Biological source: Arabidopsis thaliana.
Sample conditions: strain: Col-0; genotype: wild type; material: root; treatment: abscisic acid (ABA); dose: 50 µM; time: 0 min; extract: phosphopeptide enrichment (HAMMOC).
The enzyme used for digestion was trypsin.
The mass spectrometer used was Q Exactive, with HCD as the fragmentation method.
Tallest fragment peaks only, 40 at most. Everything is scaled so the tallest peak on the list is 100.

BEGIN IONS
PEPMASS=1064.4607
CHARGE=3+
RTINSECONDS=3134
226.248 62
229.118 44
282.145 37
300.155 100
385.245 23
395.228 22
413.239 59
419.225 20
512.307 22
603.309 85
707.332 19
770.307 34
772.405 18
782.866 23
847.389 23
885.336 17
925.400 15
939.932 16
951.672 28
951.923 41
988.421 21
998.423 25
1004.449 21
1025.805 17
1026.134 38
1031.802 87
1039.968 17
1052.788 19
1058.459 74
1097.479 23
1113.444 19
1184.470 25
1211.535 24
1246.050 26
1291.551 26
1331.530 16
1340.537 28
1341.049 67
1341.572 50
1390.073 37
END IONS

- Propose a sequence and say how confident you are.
  EVALVEDDNKANHEEANEADLDS[Phospho]PSGSQK
Probability: 98%
Other possibilities: none close

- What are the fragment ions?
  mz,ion
229.118,b2
282.145,b3-H2O
300.155,b3
385.245,a4
395.228,b4-H2O
413.239,b4
419.225,y4
512.307,b5
603.309,y6
770.307,y7
782.866,b14++
847.389,b15++
885.336,y8
939.932,b17++
988.421,y27+++
998.423,y9
1004.449,b18++
1031.802,precursor-H3PO4+++
1039.968,b19++
1058.459,precursor-H2O+++
1097.479,b20++
1113.444,y10
1211.535,b22++
1246.050,b23-H3PO4++
1291.551,y24-H3PO4++
1331.530,y24-H2O++
1340.537,y24++
1341.049,y24++ isotope
1390.073,y25++